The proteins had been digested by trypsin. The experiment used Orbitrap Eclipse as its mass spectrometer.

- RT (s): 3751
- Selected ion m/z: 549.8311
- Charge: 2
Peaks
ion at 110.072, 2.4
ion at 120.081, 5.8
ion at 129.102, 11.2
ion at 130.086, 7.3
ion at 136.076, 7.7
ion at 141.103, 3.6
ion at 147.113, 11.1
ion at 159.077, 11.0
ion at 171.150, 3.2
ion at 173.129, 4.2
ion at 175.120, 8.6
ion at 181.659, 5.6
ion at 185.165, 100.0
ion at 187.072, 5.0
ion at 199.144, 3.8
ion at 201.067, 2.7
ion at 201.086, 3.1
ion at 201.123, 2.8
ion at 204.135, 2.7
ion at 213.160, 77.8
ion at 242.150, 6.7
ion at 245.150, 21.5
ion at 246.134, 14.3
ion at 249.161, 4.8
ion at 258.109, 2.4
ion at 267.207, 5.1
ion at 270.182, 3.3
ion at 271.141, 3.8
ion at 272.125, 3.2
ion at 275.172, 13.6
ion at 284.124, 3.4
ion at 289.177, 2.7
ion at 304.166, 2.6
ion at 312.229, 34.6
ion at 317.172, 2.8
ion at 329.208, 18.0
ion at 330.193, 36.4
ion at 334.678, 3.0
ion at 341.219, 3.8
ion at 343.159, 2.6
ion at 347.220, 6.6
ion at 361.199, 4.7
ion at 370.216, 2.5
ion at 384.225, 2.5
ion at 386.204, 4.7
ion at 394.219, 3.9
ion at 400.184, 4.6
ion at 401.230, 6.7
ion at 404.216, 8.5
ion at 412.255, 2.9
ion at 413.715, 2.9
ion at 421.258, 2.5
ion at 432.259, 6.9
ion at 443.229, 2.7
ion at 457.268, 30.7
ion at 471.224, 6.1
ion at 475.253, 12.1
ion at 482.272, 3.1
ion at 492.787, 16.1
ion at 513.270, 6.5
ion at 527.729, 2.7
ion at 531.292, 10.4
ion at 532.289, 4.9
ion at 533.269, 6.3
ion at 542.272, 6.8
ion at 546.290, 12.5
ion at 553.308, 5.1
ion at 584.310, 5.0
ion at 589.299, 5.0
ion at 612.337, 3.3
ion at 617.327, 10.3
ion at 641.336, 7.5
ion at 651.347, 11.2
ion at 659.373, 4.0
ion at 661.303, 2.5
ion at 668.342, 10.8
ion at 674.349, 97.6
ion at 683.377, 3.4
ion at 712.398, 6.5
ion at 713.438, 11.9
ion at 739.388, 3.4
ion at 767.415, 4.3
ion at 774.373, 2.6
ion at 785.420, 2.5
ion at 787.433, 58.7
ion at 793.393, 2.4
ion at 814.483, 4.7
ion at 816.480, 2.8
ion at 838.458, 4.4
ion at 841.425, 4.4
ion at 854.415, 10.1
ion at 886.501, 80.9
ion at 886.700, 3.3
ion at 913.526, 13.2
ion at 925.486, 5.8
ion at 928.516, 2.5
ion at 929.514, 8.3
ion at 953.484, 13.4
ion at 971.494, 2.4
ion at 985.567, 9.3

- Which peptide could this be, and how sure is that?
  1. IVVLGAAAEAGK, very strong, 99%

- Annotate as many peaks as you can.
  129.10 (y1-H2O); 130.09 (y1-NH3); 147.11 (y1); 171.15 (internal-VV-CO); 185.17 (a2); 199.14 (internal-VV); 201.09 (internal-AE); 204.14 (y2); 213.16 (b2); 242.15 (internal-LGA); 258.11 (internal-EAG); 270.18 (internal-VLG); 271.14 (internal-GAAA); 272.13 (internal-AAE); 275.17 (y3); 312.23 (b3); 341.22 (internal-VLGA); 386.20 (y4-H2O); 394.22 (y9 2+); 404.22 (y4); 475.25 (y5); 546.29 (y6); 617.33 (y7); 674.35 (y8); 787.43 (y9); 886.50 (y10); 985.57 (y11)
Apparently also in the isolation window: DAPIRDWVK, charge 2, m/z 550.30; its peaks: 187.07 (b2); 284.12 (b3); 432.26 (y3); 553.31 (b5); 668.34 (b6); 816.48 (y6); 854.42 (b7); 913.53 (y7); 953.48 (b8)